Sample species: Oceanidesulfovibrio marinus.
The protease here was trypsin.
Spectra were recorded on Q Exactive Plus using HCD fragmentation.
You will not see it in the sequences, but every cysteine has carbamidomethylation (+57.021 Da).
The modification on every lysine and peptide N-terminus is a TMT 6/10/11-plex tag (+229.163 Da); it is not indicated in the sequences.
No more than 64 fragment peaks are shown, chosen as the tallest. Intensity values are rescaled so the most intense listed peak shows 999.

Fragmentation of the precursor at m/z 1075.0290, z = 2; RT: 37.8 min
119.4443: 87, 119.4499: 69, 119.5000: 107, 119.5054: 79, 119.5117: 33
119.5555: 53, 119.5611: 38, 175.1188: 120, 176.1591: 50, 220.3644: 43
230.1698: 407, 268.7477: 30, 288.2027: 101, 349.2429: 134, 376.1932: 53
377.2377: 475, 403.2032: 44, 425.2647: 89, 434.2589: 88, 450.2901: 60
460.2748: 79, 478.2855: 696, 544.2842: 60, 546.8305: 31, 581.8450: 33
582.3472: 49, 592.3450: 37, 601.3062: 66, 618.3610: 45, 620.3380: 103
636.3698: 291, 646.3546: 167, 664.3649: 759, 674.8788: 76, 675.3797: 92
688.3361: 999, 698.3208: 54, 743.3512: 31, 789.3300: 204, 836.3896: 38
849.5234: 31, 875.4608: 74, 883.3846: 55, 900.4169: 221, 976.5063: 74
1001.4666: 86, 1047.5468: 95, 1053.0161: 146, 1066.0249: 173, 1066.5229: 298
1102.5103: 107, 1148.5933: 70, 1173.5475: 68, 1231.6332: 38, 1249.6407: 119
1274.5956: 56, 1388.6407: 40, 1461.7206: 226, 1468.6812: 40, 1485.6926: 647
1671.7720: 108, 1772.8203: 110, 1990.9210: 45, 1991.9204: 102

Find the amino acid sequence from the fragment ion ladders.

The precursor m/z of 1075.0290 at charge 2+ translates to a neutral mass of 2148.043 Da.

Starting from water plus a proton (19.018), the y series reads from the C-terminus:
y1 175.1188: +156.1010 = R
y 376.1932: +201.0744 = possibly N + S
y 544.2842: +168.0910 = possibly A + P
y 601.3062: +57.0220 = G
y 688.3361: +87.0299 = S
y 900.4169: +212.0808 = possibly D + P
y 1001.4666: +101.0497 = T
y 1102.5103: +101.0437 = T
y 1173.5475: +71.0372 = A
y 1274.5956: +101.0481 = T
y 1388.6407: +114.0451 = N
y 1485.6926: +97.0519 = P
y 1671.7720: +186.0794 = W
y 1772.8203: +101.0483 = T
From the last y ion to the intact peptide (MH+): 376.23 = F with the terminal +229.16

Start at 1.007 (a proton) and follow the b series from the N-terminus:
b1 377.2377: +376.2304 = F with the terminal +229.16
b2 478.2855: +101.0478 = T
b3 664.3649: +186.0794 = W
b5 875.4608: +211.0959 = possibly N + P
b6 976.5063: +101.0455 = T
b7 1047.5468: +71.0405 = A
b8 1148.5933: +101.0465 = T
b9 1249.6407: +101.0474 = T
b11 1461.7206: +212.0799 = possibly D + P

What the steps support is FTWPNTATT[212.0799 Da]SG[168.0910 Da][201.0744 Da]R; they leave the rest open.

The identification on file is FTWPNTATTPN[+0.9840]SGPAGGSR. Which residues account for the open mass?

212.0799 Da is PN[+0.9840], whose residues add up to 212.080.
168.0910 Da is PA, whose residues add up to 168.090.
201.0744 Da is GGS, whose residues add up to 201.075.
Peptide mass: 2148.044 Da (calculated).

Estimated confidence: 0.99
Explained peaks:
y1: 175.1188
y4: 376.1932
y6: 544.2842
y7: 601.3062
y8: 688.3361
y10: 900.4169
y11: 1001.4666
y12: 1102.5103
y13: 1173.5475
y14: 1274.5956
y15: 1388.6407
y16: 1485.6926
y16++: 743.3512
y17: 1671.7720
y17++: 836.3896
y18: 1772.8203
b1: 377.2377
b2: 478.2855
b3: 664.3649
b5: 875.4608
b6: 976.5063
b7: 1047.5468
b8: 1148.5933
b9: 1249.6407
b11: 1461.7206
y10-NH3: 883.3846
b2-H2O: 460.2748
b3-H2O: 646.3546
b9-H2O: 1231.6332
a1: 349.2429
a2: 450.2901
a3: 636.3698
precursor-H2O++: 1066.0249
precursor-NH3++: 1066.5229
whole tag: 230.1698